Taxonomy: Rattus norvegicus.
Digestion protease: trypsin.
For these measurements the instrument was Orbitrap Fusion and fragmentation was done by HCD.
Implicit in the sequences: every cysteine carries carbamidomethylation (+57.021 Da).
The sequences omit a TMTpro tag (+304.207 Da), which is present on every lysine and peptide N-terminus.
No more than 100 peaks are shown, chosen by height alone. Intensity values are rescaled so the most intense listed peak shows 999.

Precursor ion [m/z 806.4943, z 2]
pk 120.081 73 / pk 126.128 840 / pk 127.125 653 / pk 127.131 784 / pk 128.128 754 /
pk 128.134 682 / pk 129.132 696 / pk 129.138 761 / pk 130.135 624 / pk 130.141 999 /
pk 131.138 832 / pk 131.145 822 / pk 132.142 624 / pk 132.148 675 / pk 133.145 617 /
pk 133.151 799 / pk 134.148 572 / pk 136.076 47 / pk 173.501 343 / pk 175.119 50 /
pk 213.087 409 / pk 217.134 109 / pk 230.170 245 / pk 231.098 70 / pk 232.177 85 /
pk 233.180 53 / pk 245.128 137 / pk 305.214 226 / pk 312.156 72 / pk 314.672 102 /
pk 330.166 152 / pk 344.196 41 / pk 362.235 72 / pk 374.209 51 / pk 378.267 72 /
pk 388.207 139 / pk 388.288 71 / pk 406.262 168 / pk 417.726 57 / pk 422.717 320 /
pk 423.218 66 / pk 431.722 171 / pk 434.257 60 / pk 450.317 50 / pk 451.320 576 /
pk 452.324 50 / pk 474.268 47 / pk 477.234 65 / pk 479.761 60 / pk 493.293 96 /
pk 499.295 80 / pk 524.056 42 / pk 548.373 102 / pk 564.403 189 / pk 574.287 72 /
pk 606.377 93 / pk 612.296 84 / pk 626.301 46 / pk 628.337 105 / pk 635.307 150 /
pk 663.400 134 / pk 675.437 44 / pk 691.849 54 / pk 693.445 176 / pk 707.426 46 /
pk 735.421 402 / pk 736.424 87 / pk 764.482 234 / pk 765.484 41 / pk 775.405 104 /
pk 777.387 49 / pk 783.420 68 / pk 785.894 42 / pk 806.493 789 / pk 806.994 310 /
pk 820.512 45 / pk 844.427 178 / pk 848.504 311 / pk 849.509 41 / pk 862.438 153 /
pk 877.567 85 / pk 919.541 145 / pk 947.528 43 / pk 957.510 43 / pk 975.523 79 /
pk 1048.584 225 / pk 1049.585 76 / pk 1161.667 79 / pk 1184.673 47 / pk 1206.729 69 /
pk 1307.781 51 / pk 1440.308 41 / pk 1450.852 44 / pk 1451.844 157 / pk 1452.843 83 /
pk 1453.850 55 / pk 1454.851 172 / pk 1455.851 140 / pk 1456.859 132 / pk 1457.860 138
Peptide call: TSLEIAELK - confident, 99%
Mods: only the fixed ones
Explained intensity: 75%
Order taken from the database: none
Peaks accounted for: 451.320 = y1, 564.403 = y2, 693.445 = y3, 764.482 = y4, 877.567 = y5, 1206.729 = y8, 406.262 = b1, 493.293 = b2, 606.377 = b3, 735.421 = b4, 848.504 = b5, 919.541 = b6, 1048.584 = b7, 1161.667 = b8, 675.437 = y3-H2O, 378.267 = a1, 707.426 = a4, 820.512 = a5, 806.493 = precursor++, 312.156 = SLE-H2O internal, 330.166 = SLE internal, 305.214 = tag ion, 126.128 = reporter, 127.125 = reporter, 127.131 = reporter, 128.128 = reporter, 128.134 = reporter, 129.132 = reporter, 129.138 = reporter, 130.135 = reporter, 130.141 = reporter, 131.138 = reporter, 131.145 = reporter, 132.142 = reporter, 132.148 = reporter, 133.145 = reporter, 133.151 = reporter, 134.148 = reporter, 452.324 = y1 isotope, 736.424 = b4 isotope, 765.484 = y4 isotope, 806.994 = precursor++ isotope, 849.509 = b5 isotope, 1049.585 = b7 isotope